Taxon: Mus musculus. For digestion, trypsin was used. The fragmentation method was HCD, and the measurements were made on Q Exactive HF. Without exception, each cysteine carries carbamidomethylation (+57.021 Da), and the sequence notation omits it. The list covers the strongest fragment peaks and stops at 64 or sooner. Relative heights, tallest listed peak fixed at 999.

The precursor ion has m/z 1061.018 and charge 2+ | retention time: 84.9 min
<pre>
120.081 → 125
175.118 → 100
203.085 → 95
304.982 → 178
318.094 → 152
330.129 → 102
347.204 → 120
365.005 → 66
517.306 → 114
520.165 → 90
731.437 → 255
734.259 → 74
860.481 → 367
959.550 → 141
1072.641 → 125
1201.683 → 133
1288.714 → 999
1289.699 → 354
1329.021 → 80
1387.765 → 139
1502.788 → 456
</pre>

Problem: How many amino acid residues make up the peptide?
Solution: 20 residues.

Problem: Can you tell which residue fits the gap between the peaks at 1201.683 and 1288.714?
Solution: Gap 87.031: serine (S), residue mass 87.032.

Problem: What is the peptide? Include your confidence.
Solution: MASDDVDVSELVETIAVTAR
Estimated confidence: 0.99
Next best: none

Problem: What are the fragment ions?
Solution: 175.118 y1 +R; 347.204 y3 +TA; 517.306 y5 +AV; 731.437 y7 +TI; 860.481 y8 +E; 959.550 y9 +V; 1072.641 y10 +L; 1201.683 y11 +E; 1288.714 y12 +S; 1387.765 y13 +V; 1502.788 y14 +D; 203.085 b2 +MA; 520.165 b5 +SDD; 734.259 b7 +VD; 318.094 int SDD; 330.129 int DDV

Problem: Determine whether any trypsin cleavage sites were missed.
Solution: None present.